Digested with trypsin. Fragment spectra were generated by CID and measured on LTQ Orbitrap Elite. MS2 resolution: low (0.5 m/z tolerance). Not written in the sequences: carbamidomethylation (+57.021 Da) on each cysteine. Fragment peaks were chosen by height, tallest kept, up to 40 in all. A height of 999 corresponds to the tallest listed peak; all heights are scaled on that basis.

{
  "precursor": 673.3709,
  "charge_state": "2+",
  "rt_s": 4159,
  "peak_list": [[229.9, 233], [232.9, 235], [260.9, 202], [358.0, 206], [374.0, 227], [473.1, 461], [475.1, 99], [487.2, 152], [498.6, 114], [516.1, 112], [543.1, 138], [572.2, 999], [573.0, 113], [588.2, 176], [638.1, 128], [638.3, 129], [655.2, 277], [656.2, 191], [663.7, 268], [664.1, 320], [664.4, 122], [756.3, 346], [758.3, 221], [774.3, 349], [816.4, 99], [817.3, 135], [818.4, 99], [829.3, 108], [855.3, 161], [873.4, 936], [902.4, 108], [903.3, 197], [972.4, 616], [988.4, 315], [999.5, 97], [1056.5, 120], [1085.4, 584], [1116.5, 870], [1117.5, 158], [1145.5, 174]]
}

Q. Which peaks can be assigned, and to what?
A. 572.2: y5 | 873.4: y8 or b8 | 1116.5: b10 | 972.4: y9 | 1085.4: y10 | 473.1: y4 | 774.3: b7 | 756.3: b7-H2O | 664.1: parent-H2O++ | 988.4: b9 | 229.9: y2 | 374.0: b3 | 758.3: y7 | 358.0: y3 | 260.9: b2 | 588.2: b5 | 855.3: b8-H2O | 1117.5: b10 isotope | 543.1: y10++ | 573.0: y5 isotope

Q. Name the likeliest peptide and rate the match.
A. FIIVDSVVDKPN [almost certain, 99%]

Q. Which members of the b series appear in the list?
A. b2, b3, b5, b7, b9 and b10.

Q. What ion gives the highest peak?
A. Peak at m/z 572.2, assigned y5: the last 5 residues (VDKPN), charge 1+.

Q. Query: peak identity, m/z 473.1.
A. Ion y4 is the peak at m/z 473.1: the last 4 residues (DKPN), charge 1+.

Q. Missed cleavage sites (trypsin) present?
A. No missed sites.